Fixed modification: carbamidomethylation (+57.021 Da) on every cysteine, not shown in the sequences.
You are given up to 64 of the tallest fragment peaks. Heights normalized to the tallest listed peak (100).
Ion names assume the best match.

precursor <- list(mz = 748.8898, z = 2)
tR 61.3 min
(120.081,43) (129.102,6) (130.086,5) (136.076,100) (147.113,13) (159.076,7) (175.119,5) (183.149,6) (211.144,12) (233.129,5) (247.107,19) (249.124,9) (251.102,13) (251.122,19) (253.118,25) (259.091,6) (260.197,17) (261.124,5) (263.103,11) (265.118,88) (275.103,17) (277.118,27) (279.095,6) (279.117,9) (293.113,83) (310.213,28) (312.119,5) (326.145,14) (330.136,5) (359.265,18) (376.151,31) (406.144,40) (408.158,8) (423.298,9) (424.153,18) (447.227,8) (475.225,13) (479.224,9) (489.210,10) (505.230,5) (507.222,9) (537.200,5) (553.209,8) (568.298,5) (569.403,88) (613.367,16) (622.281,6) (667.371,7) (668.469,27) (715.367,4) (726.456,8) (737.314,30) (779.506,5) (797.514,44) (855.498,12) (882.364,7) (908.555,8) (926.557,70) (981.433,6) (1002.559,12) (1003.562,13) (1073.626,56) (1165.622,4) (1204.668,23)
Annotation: 147.113 is y1; 260.197 is y2; 359.265 is y3; 569.403 is y5; 668.469 is y6; 797.514 is y7; 926.557 is y8; 1073.626 is y9; 1204.668 is y10; 293.113 is b2; 424.153 is b3; 129.102 is y1-H2O; 130.086 is y1-NH3; 779.506 is y7-H2O; 275.103 is b2-H2O; 406.144 is b3-H2O; 553.209 is b4-H2O; 265.118 is a2; 183.149 is internal-PI-CO; 211.144 is internal-PI; 249.124 is internal-FE-CO; 251.122 is internal-MF-CO; 259.091 is internal-EE; 277.118 is internal-FE; 279.117 is internal-MF; 310.213 is internal-VPI; 408.158 is internal-MFE; 423.298 is internal-PIVI; 505.230 is internal-FEEV; 537.200 is internal-MFEE; 120.081 is imm F; 136.076 is imm Y
Suggested sequence: EYMFEEVPIVIK, probability 0.99
Chemical formula: C71H109N13O20S | Precursor error: +1.2 ppm | From protein: Eukaryotic translation initiation factor 3 subunit H (EIF3H, O15372) | Observed mass: 1495.765 Da

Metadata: The sample analysed here came from Homo sapiens. Fragmentation used: HCD.